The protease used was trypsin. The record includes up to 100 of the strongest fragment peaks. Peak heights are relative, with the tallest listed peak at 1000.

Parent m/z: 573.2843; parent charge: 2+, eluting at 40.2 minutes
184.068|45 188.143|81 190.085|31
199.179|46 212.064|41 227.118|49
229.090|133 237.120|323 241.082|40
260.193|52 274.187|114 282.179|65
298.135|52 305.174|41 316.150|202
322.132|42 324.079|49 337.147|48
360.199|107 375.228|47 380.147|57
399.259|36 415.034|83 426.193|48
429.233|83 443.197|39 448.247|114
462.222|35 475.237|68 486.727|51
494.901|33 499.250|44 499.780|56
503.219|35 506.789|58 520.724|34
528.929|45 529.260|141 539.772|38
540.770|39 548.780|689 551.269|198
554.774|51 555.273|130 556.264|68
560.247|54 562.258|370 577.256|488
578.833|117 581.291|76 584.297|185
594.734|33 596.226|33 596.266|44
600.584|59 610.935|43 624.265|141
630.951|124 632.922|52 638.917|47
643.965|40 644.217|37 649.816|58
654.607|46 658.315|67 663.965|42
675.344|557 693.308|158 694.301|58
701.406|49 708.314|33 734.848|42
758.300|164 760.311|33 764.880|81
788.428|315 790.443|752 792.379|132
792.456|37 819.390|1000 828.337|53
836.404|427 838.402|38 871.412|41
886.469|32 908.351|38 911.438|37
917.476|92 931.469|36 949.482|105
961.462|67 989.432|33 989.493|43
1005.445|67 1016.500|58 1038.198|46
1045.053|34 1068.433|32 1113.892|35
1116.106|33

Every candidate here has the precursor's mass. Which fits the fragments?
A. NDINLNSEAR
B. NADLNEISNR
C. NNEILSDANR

C: NNEILSDANR.

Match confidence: 99%
Explained peaks:
m/z 360.199: y3 +ANR
m/z 562.258: y5 +SD
m/z 675.344: y6 +L
m/z 788.428: y7 +I
m/z 917.476: y8 +E
m/z 229.090: b2 +NN
m/z 584.297: b5 +EIL
m/z 658.315: y6-NH3
m/z 212.064: b2-NH3